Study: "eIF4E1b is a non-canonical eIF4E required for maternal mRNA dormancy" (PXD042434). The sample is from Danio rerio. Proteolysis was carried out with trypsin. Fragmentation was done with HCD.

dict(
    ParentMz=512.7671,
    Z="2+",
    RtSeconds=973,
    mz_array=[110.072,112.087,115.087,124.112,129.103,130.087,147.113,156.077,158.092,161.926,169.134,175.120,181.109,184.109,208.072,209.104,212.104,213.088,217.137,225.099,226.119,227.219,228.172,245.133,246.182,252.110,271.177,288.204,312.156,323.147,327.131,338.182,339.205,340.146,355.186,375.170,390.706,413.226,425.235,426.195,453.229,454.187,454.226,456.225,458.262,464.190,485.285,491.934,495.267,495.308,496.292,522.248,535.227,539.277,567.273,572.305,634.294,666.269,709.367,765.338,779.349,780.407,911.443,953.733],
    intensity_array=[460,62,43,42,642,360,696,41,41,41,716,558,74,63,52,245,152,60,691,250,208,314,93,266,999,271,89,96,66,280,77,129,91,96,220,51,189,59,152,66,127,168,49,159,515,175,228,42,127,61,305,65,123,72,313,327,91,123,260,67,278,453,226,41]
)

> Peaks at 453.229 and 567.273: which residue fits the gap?
Spacing 114.044 -> asparagine (N), residue mass 114.043.

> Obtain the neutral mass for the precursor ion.
Mass (neutral) 1023.520 Da, computed as (m/z − 1.00728) × 2.

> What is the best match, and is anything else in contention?
IMAHNPDVK
Reliability: confident, 99%

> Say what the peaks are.
246.182 y2; 147.113 y1; 217.137 a2; 129.103 y1-H2O; 458.262 y4; 110.072 imm. H; 780.407 y7; 130.087 y1-NH3; 572.305 y5; 567.273 b5; 323.147 internal AHN; 779.349 b7; 252.110 internal HN; 245.133 b2; 709.367 y6; 209.104 internal AH; 911.443 y8; 355.186 y6(2+); 390.706 y7(2+); 464.190 internal HNPD; 454.187 internal MAHN; 456.225 y8(2+); 425.235 a4; 212.104 internal NP; 453.229 b4; 340.146 internal MAH; 228.172 y2-H2O; 327.131 internal NPD; 181.109 internal AH-CO; 539.277 a5; 312.156 internal PDV; 184.109 internal NP-CO; 213.088 internal PD

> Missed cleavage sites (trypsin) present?
No, none.

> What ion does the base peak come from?
m/z 246.182 is labelled y2, which refers to the last 2 residues (VK), charge 1+.